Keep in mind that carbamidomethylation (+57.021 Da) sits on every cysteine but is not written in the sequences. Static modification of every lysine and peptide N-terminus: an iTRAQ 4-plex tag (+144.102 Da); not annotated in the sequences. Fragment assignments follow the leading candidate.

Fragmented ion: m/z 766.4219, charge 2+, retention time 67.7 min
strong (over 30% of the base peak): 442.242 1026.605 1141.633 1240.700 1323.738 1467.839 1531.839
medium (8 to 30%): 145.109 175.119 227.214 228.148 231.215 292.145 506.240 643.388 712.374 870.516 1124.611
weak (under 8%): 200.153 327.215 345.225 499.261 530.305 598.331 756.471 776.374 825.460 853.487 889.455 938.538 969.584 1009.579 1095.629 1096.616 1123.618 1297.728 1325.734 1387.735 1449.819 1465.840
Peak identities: 175.119 y1 +R; 345.225 y3 +AV; 530.305 y5 +AN; 643.388 y6 +L; 756.471 y7 +I; 870.516 y8 +N; 969.584 y9 +V; 1026.605 y10 +G; 1141.633 y11 +N[Deamidated]; 1240.700 y12 +V; 292.145 b1 +M[Oxidation]; 506.240 b3 +VN[Deamidated]; 776.374 b6 +GVN; 889.455 b7 +I; 327.215 y3-H2O; 442.242 y4-NH3; 853.487 y8-NH3; 1009.579 y10-NH3; 1124.611 y11-NH3; 499.261 b4-CH4SO; 598.331 b5-CH4SO; 712.374 b6-CH4SO; 825.460 b7-CH4SO; 938.538 b8-CH4SO; 1123.618 b10-CH4SO; 1531.839 parent; 145.109 cleaved tag
Shortlist:
* M[Oxidation]VN[Deamidated]GVNILANAVR	near certain, 99%
Modified residues: oxidation on M1 and deamidation on N3; Molecular formula: C62[13C]3H114N19[15N]O20S; Precursor error: -1.1 ppm; Cleavages seen: 10 of 12; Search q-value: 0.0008; Stretches of unproven order: A9-N10, A11-V12

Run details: This sample is of Neisseria gonorrhoeae origin. Conditions of this sample: material: cells; medium: GC agar; time: 20 h growth; extract: whole-cell lysate, tryptic peptides; itraq channels: reference strain ATCC 49226 (114) and three cephalosporin-resistant clinical isolates (115, 116, 117). The peptides result from digestion with trypsin. The instrument was Q Exactive.